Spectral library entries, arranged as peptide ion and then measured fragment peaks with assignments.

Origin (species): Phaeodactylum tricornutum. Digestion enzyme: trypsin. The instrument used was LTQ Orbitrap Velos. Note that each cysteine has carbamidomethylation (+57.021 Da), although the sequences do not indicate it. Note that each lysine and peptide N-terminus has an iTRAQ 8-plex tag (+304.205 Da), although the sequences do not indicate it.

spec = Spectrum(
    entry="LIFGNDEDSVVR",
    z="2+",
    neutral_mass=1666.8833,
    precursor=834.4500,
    data={112.087: (0.07, "immonium R-NH3"), 136.076: 0.13, 139.087: 0.12, 141.094: 0.17, 143.101: 0.18, 145.108: 0.23, 147.109: 0.16, 149.116: 0.13, 157.098: 0.10, 158.092: (0.12, "y1-NH3"), 159.104: 0.09, 161.110: 0.16, 162.093: 0.05, 163.110: 0.09, 165.117: 0.07, 175.119: (0.82, "y1"), 182.154: 0.05, 187.108: (0.08, "SV internal"), 197.128: 0.04, 201.184: 0.44, 203.183: 0.21, 205.190: 0.17, 219.194: 0.21, 221.194: 0.12, 223.199: 0.06, 245.076: (0.05, "DE internal"), 257.092: 0.06, 257.161: (0.17, "y2-NH3"), 259.092: 0.07, 274.186: (0.10, "y2"), 284.121: 0.05, 304.227: 0.17, 305.209: 0.26, 319.141: (0.05, "FGN internal"), 376.247: 0.13, 390.297: (0.15, "a1"), 416.137: (0.04, "GNDE internal"), 417.291: 0.05, 418.294: (1.00, "b1"), 434.170: 0.05, 442.276: (0.05, "y4-H2O"), 451.319: 0.09, 460.287: (0.90, "y4"), 503.386: (0.04, "a2"), 531.378: (0.22, "b2"), 575.313: (0.15, "y5"), 678.227: 0.05, 678.441: (0.08, "b3"), 704.356: (0.42, "y6"), 796.501: 0.04, 819.391: (0.12, "y7"), 916.407: (0.04, "y8-NH3"), 933.442: (0.08, "y8"), 973.412: (0.05, "y9-NH3"), 990.446: (0.28, "y9"), 991.435: 0.08, 1137.520: (0.50, "y10"), 1250.599: (0.45, "y11"), 1260.592: 0.08, 1345.707: 0.05, 1346.665: 0.07, 1363.686: 0.52, 1449.731: 0.08, 1523.795: 0.06}
)
Confidence: confident, 99%

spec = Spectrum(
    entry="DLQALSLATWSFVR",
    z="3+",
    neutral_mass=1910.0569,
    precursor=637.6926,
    data={101.071: (0.12, "immonium Q"), 129.066: 0.06, 130.065: 0.05, 157.133: (0.05, "AL-CO internal"), 159.092: (0.18, "immonium W"), 173.128: (0.12, "LS-CO internal"), 175.119: (0.21, "y1"), 185.129: (0.05, "AL internal"), 190.050: 0.09, 201.123: (0.11, "LS internal"), 201.184: 0.04, 219.194: 0.06, 235.107: (0.04, "SF internal"), 242.150: (0.04, "LQ internal"), 254.149: (0.13, "ALS-H2O internal"), 257.093: 0.05, 257.161: (0.06, "y2-NH3"), 259.093: 0.08, 260.139: (0.04, "TW-CO internal"), 267.164: 0.13, 272.159: (0.07, "ALS internal"), 274.187: (0.04, "y2"), 275.678: 0.06, 288.134: (0.04, "TW internal"), 305.209: 0.06, 317.196: 0.04, 331.193: 0.32, 366.712: 0.29, 420.237: (0.54, "b1"), 421.257: (0.10, "y3"), 423.257: 0.06, 451.317: 0.08, 457.765: 0.16, 465.324: 0.04, 466.770: 0.13, 505.326: (0.04, "a2"), 508.287: (0.35, "y4"), 515.380: 0.09, 533.321: (0.45, "b2"), 550.346: 0.13, 633.385: (0.05, "a3"), 660.380: 0.04, 661.379: (0.79, "b3"), 694.366: (0.38, "y5"), 702.394: 0.04, 704.420: (0.08, "a4"), 715.392: (0.04, "b4-NH3"), 732.416: (1.00, "b4"), 795.415: (0.62, "y6"), 817.504: (0.04, "a5"), 845.500: (0.17, "b5"), 848.441: (0.13, "y7-H2O"), 866.451: (0.76, "y7"), 914.522: (0.45, "b6-H2O"), 932.534: (0.23, "b6"), 961.517: (0.04, "y8-H2O"), 979.538: (0.25, "y8"), 1027.621: (0.04, "b7-H2O"), 1048.558: (0.13, "y9-H2O"), 1066.567: (0.54, "y9"), 1116.645: (0.05, "b8"), 1179.654: (0.07, "y10"), 1199.698: (0.04, "b9-H2O"), 1250.677: (0.08, "y11")}
)
Confidence: confident, 99%

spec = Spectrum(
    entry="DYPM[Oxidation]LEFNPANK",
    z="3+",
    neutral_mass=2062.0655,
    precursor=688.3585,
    data={102.054: (0.09, "immonium E"), 110.071: 0.08, 136.075: (0.10, "immonium Y"), 141.101: (0.13, "PA-CO internal"), 145.109: 0.06, 147.109: 0.05, 149.117: 0.05, 161.110: 0.07, 162.095: 0.06, 169.097: (0.09, "PA internal"), 175.119: 0.10, 201.184: 0.15, 203.184: 0.09, 212.103: (0.04, "NP internal"), 219.194: 0.15, 221.193: 0.12, 223.201: 0.07, 231.112: 0.06, 243.133: (0.09, "LE internal"), 245.095: (0.14, "PM[Oxidation] internal"), 262.119: (0.07, "FN internal"), 283.140: (0.06, "NPA internal"), 305.209: (0.17, "cleaved tag"), 340.680: 0.37, 358.711: (0.04, "y4-NH3 2+"), 367.228: (0.50, "y4 2+"), 376.244: 0.05, 382.198: 0.06, 407.224: 0.10, 413.699: 0.05, 414.197: 0.46, 420.237: (0.32, "b1"), 451.315: (0.35, "y1"), 470.742: 0.10, 487.225: 0.11, 503.261: 0.09, 535.261: 0.06, 555.304: (0.12, "a2"), 565.358: (0.51, "y2"), 582.292: 0.07, 583.299: (0.87, "b2"), 584.294: 0.06, 636.396: (0.25, "y3"), 657.381: 0.05, 680.354: (0.09, "b3"), 716.428: (0.05, "y4-NH3"), 732.445: 0.09, 733.446: (1.00, "y4"), 748.348: 0.05, 763.392: (0.09, "b4-CH4SO"), 796.897: 0.05, 826.377: 0.04, 827.387: (0.63, "b4"), 847.490: (0.19, "y5"), 858.461: 0.11, 876.463: 0.06, 912.477: (0.05, "a5"), 940.470: (0.20, "b5"), 994.562: (0.17, "y6"), 1005.516: (0.12, "b6-CH4SO"), 1069.515: (0.41, "b6"), 1216.589: (0.08, "b7"), 1266.625: (0.07, "b8-CH4SO"), 1330.624: (0.21, "b8")}
)
Confidence: confident, 99%

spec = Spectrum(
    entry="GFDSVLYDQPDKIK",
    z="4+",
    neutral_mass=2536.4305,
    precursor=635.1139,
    data={102.054: 0.08, 110.071: 0.12, 136.076: (0.44, "immonium Y"), 201.184: 0.13, 219.194: 0.34, 221.194: 0.19, 223.200: 0.18, 227.139: 0.45, 255.133: 0.17, 305.208: 0.17, 384.176: 0.12, 442.311: 0.10, 451.314: (0.67, "y1"), 481.276: 0.11, 519.338: 0.12, 572.384: 0.17, 577.308: 0.18, 580.362: 0.22, 580.577: 0.09, 604.892: (0.68, "y5 2+"), 609.309: 0.31, 612.968: 0.13, 613.306: 0.18, 614.372: 0.10, 616.360: 0.08, 624.322: (0.10, "b3"), 628.300: 0.12, 629.892: 0.09, 630.609: (0.15, "prec-H2O 4+"), 630.860: (0.19, "prec-NH3 4+"), 631.108: (0.19, "prec-NH3 4+ M+1"), 640.328: 0.12, 660.407: (0.13, "y6-NH3 2+"), 668.924: (0.13, "y6 2+"), 677.835: 0.24, 693.424: 0.13, 697.844: 0.35, 711.359: (0.26, "b4"), 726.436: (0.26, "y7 2+"), 727.371: 0.11, 729.409: 0.10, 744.753: 0.13, 745.083: 1.00, 754.377: 0.10, 759.368: 0.25, 772.416: 0.13, 783.889: 0.09, 791.883: 0.12, 792.384: 0.16, 793.112: 0.09, 797.779: 0.22, 800.972: 0.11, 807.964: (0.35, "y8 2+"), 810.425: (0.46, "b5"), 819.394: 0.13, 823.892: 0.43, 840.425: 0.10, 864.508: (0.23, "y9 2+"), 872.938: 0.26, 904.951: 0.19, 922.476: 0.12, 922.970: 0.16, 923.507: (0.20, "b6"), 1011.027: 0.08}
)
Confidence: confident, 98%

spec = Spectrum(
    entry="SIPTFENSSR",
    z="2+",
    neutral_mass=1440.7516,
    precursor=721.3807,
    data={110.071: 0.08, 112.087: (0.08, "immonium R-NH3"), 130.068: 0.14, 136.076: 0.20, 139.087: 0.16, 141.094: 0.17, 143.101: 0.25, 145.108: 0.26, 147.110: 0.20, 149.117: 0.14, 157.097: 0.20, 158.091: (0.16, "y1-NH3"), 159.104: 0.34, 161.110: 0.71, 162.095: 0.27, 163.111: 0.23, 165.118: 0.11, 175.119: (0.54, "y1"), 181.098: 0.09, 199.108: 0.10, 201.184: 0.80, 203.184: 0.45, 205.190: 0.37, 219.194: 0.52, 221.194: 0.20, 223.201: 0.20, 258.157: 0.10, 276.166: 0.13, 277.119: 0.08, 305.209: 0.20, 328.165: 0.09, 349.183: (0.12, "y3"), 362.230: 0.14, 364.245: 0.09, 374.231: 0.70, 392.242: (1.00, "b1"), 446.202: (0.11, "y4-NH3"), 449.265: 0.12, 451.317: 0.17, 463.226: (0.25, "y4"), 472.317: 0.09, 475.222: (0.15, "PTFE internal"), 477.331: (0.14, "a2"), 487.314: (0.13, "b2-H2O"), 505.324: (0.19, "b2"), 520.338: 0.37, 543.820: 0.28, 548.332: 0.16, 560.289: 0.09, 577.361: 0.17, 600.842: 0.41, 643.383: 0.08, 643.892: 0.10, 661.413: 0.15, 739.341: (0.10, "y6"), 740.423: 0.10, 782.465: 0.10, 920.411: (0.16, "y8-NH3"), 937.437: (0.90, "y8"), 1050.523: (0.21, "y9"), 1067.515: 0.09, 1137.551: 0.65, 1279.639: 0.08, 1281.629: 0.15}
)
Confidence: confident, 99%